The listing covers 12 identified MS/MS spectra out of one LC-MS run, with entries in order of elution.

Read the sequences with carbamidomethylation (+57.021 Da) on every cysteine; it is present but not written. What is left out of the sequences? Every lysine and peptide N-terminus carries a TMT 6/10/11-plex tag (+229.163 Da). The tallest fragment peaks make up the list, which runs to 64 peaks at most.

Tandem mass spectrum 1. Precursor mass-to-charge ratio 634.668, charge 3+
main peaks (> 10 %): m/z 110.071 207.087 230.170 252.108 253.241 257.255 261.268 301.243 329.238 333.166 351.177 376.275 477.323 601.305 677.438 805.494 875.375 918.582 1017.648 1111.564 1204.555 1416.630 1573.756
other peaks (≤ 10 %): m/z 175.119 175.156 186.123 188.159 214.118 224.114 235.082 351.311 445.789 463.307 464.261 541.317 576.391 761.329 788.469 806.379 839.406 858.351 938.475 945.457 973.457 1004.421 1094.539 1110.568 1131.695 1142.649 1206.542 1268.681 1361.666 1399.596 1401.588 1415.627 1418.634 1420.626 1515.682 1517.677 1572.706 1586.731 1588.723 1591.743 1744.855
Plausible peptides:
- VPDKENCPSNQR, 90%
Calculated mass: 1900.9831 Da
Ion assignments:
y1: 175.12
cleaved tag: 230.17
a1: 301.24
b1: 329.24
b3: 541.32
y5: 601.31
y6: 761.33
y7-NH3: 858.35
y7: 875.38
y8: 1004.42
y9: 1361.67
y11: 1573.76

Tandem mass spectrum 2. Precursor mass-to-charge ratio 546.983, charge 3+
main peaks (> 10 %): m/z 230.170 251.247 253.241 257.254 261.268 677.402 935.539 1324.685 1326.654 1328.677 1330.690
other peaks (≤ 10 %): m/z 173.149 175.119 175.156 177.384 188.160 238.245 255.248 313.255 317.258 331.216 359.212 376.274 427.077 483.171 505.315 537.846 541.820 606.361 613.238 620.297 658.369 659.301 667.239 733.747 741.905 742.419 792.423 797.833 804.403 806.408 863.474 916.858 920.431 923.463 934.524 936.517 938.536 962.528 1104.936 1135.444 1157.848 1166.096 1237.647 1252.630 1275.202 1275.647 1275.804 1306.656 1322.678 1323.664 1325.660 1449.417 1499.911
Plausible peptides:
- EKMDATEK, 90%
Calculated mass: 1637.9267 Da
Protein match: Malate dehydrogenase (MGAL_10B049307, Q3S892)
Residues: 311-318
Ion assignments:
cleaved tag: 230.17
a1: 331.22
b1: 359.21
y1: 376.27
y2: 505.32
y3: 606.36
y4: 677.40
y5: 792.42
y6: 923.46
b4: 962.53

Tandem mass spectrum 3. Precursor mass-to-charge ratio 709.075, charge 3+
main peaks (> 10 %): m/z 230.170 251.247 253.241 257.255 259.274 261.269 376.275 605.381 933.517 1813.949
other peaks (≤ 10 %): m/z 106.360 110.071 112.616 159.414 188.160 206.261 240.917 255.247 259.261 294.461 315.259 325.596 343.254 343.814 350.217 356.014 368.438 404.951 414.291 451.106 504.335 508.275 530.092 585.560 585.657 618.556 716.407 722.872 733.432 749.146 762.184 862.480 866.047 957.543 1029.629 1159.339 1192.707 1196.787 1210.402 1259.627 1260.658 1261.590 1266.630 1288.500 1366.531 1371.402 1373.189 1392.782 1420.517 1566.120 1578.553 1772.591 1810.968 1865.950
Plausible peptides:
- LAKEEYAEQTQK, 90%
Calculated mass: 2124.2035 Da
Protein match: Sperm flagellar protein 2 (MGAL_10B022787, A0A8B6BJV7)
Residues: 396-407
Ion assignments:
cleaved tag: 230.17
a1: 315.26
b1: 343.25
y1: 376.28
b2: 414.29
y2: 504.34
y3: 605.38
y4-NH3: 716.41
y4: 733.43
y5: 862.48
y6: 933.52
b5: 1029.63
b6: 1192.71
b8: 1392.78

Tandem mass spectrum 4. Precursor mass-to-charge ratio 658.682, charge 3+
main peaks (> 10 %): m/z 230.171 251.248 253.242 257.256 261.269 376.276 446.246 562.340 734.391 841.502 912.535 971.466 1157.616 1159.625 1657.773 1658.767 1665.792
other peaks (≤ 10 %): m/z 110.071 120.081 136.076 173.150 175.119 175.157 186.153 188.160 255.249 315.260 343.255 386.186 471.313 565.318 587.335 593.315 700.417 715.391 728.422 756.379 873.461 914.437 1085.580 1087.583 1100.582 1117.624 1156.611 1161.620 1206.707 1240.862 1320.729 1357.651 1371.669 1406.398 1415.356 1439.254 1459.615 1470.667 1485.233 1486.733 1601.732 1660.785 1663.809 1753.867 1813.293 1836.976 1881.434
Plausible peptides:
- TDFYTGGLRGDGEK, 90%
Calculated mass: 1973.0260 Da
Protein match: Nuclear migration protein nudC (MGAL_10B074680, A0A8B6GXZ3)
Residues: 37-50
Ion assignments:
imm. F: 120.08
imm. Y: 136.08
cleaved tag: 230.17
y1: 376.28
b2: 446.25
y3: 562.34
a3: 565.32
b3: 593.32
y5: 734.39
b4: 756.38
y6-NH3: 873.46
b6: 914.44
b7: 971.47
y9-NH3: 1100.58
y9: 1117.62

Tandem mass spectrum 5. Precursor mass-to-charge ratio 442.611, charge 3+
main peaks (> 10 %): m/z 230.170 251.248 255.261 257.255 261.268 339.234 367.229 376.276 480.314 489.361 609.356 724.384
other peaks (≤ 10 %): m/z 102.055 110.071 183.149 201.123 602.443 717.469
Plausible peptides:
- HIEDILK, 95%
Calculated mass: 1324.8120 Da
Ion assignments:
imm. E: 102.06
imm. H: 110.07
cleaved tag: 230.17
a1: 339.23
b1: 367.23
y1: 376.28
b2: 480.31
y2: 489.36
y3: 602.44
b3: 609.36
y4: 717.47
b4: 724.38

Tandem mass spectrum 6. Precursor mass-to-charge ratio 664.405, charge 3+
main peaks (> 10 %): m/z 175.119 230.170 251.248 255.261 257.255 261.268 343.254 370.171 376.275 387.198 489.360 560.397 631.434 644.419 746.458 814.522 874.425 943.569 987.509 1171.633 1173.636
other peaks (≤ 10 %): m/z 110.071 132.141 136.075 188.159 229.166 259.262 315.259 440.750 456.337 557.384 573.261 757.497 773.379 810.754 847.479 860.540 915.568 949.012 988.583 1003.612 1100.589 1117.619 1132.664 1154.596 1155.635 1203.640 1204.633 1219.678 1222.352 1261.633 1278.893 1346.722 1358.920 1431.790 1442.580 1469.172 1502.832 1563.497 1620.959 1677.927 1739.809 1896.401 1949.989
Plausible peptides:
- SKVTEEIDAAIK, 90%
Calculated mass: 1990.1919 Da
Protein match: Formimidoyltransferase-cyclodeaminase (MGAL_10B006279, A0A8B6BG81)
Residues: 551-562
Ion assignments:
cleaved tag: 230.17
y1: 376.28
y2: 489.36
y3: 560.40
y4: 631.43
y5: 746.46
y7: 988.58
b5: 1003.61
y8-NH3: 1100.59
y8: 1117.62
b6: 1132.66
b9: 1431.79
b10: 1502.83

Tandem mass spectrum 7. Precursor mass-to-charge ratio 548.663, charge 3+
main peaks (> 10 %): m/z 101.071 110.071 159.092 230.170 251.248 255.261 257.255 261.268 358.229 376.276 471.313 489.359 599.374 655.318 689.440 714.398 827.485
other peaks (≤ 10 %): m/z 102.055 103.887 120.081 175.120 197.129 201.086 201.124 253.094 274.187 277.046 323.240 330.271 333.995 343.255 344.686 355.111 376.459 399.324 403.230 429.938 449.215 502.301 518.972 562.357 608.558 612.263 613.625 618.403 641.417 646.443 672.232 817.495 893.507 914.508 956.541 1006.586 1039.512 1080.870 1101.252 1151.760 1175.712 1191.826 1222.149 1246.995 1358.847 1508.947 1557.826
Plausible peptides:
- QIQDIQAEIK, 99%
Calculated mass: 1642.9660 Da
Ion assignments:
imm. Q: 101.07
imm. E: 102.06
cleaved tag: 230.17
b1: 358.23
y1: 376.28
b2: 471.31
y2: 489.36
b3: 599.37
y3: 618.40
y4: 689.44
b4: 714.40
y5: 817.50
b5: 827.49

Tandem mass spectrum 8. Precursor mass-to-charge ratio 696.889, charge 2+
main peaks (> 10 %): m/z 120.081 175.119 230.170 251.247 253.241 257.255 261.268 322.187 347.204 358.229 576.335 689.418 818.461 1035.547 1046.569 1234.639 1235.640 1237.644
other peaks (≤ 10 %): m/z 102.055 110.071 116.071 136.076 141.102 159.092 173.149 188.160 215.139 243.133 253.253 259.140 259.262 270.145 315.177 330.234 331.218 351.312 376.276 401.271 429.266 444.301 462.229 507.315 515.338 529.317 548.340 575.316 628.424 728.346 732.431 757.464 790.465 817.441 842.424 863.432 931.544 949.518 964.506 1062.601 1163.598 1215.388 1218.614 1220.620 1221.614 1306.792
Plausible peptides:
- QAFLEIDATR, 99%
Calculated mass: 1391.7612 Da
Protein match: EF-hand domain-containing protein (MGAL_10B021726, A0A8B6FAA7)
Residues: 429-438
Ion assignments:
imm. E: 102.06
imm. F: 120.08
y1: 175.12
cleaved tag: 230.17
y2-NH3: 259.14
a1: 330.23
y3: 347.20
b1: 358.23
a2: 401.27
b2: 429.27
y4: 462.23
a3: 548.34
y5: 575.32
b3: 576.34
b4: 689.42
a5: 790.47
y7: 817.44
b5: 818.46
b6: 931.54
y8: 964.51
y9: 1035.55
b7: 1046.57

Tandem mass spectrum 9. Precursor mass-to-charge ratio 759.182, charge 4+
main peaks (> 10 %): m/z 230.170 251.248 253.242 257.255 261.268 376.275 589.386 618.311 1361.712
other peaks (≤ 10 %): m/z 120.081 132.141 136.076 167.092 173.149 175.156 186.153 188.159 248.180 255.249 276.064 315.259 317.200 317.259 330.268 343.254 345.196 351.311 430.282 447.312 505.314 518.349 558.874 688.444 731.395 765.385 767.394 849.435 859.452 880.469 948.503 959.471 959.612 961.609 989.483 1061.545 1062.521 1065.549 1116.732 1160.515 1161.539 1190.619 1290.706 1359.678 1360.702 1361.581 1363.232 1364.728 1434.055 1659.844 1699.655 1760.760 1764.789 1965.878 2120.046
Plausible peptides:
- ICDIQEGDKADVDKAVAAAK, 99%
Calculated mass: 3032.6988 Da
Protein match: aldehyde dehydrogenase (NAD(+)) (MGAL_10B092380A, A0A8B6DRQ8)
Residues: 44-63
Ion assignments:
cleaved tag: 230.17
a1: 315.26
b1: 343.25
y1: 376.28
y2-NH3: 430.28
y2: 447.31
y3: 518.35
y7++: 558.87
y4: 589.39
b3: 618.31
b4: 731.40
b5: 859.45

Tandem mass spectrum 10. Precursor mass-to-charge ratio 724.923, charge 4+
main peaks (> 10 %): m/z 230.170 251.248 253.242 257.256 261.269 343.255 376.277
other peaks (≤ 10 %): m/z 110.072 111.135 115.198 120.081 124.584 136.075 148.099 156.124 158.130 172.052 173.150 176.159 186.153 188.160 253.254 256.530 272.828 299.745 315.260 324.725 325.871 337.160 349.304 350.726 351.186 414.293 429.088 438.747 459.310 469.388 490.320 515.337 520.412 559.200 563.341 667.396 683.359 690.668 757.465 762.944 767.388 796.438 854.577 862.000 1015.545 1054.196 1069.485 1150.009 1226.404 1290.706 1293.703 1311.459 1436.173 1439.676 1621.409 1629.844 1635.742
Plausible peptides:
- LATLEEEKEELKEYQK, 90%
Calculated mass: 2895.6616 Da
Ion assignments:
imm. Y: 136.08
cleaved tag: 230.17
a1: 315.26
b1: 343.26
y1: 376.28
b2: 414.29
b3: 515.34
y3: 667.40
b5: 757.47
y8++: 762.94
y4: 796.44
b7: 1015.55

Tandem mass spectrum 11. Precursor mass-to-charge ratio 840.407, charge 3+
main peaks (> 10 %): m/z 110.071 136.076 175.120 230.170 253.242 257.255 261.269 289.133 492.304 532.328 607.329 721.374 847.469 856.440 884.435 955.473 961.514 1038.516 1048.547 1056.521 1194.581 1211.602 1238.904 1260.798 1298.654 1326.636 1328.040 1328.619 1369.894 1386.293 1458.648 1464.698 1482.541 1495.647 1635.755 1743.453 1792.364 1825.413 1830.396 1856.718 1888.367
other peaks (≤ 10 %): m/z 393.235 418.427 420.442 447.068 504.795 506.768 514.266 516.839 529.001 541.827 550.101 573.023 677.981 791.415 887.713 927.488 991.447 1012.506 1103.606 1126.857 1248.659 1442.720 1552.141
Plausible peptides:
- YVDNYATHDYSNSVELLMR, 99%
Calculated mass: 2518.2001 Da
Protein match: VWFA domain-containing protein (MGAL_10B079265, A0A8B6FVB6)
Residues: 832-850
Ion assignments:
imm. H: 110.07
imm. Y: 136.08
y1: 175.12
cleaved tag: 230.17
y2-NH3: 289.13
b1: 393.24
b2: 492.30
y4: 532.33
b3: 607.33
b4: 721.37
y7: 847.47
a5: 856.44
b5: 884.44
b6: 955.47
y8: 961.51
b7-H2O: 1038.52
y9: 1048.55
b7: 1056.52
y10-NH3: 1194.58
y10: 1211.60
y11: 1326.64

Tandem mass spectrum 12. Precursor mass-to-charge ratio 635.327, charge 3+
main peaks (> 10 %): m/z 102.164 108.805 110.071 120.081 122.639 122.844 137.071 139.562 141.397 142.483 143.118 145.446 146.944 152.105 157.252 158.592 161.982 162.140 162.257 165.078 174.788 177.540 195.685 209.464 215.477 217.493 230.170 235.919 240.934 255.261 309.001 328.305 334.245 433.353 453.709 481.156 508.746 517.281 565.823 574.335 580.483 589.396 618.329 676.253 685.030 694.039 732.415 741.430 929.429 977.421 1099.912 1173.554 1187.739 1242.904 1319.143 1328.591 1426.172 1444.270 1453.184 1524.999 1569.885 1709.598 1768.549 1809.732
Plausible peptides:
- ESATLPFSEDFYLR, 90%
Calculated mass: 1902.9566 Da
Protein match: Ankyrin (MGAL_10B052103, A0A8B6H9A3)
Residues: 973-986
Ion assignments:
imm. F: 120.08
cleaved tag: 230.17
b3: 517.28
b4: 618.33
y7: 929.43
y9: 1173.55

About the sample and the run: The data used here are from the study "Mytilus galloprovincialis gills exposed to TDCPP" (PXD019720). This sample is of Mytilus galloprovincialis origin. Gill proteins extracted in urea/thiourea/CHAPS, pooled (4 gills), acetone-precipitated, reduced, alkylated, trypsin-digested, TMT6plex-labelled, high-pH reversed-phase fractionated (8 fractions); nanoLC-MS/MS on an LTQ Orbitrap Elite. Experimental condition: run type: fraction series; material: gills; mixed conditions: control, solvent control (acetone) and TDCPP 10 µg/L at 7 and 28 days; extract: high pH reversed-phase peptide fraction; fraction: fraction 4. Digestion enzyme: trypsin. MS used: LTQ Orbitrap Elite.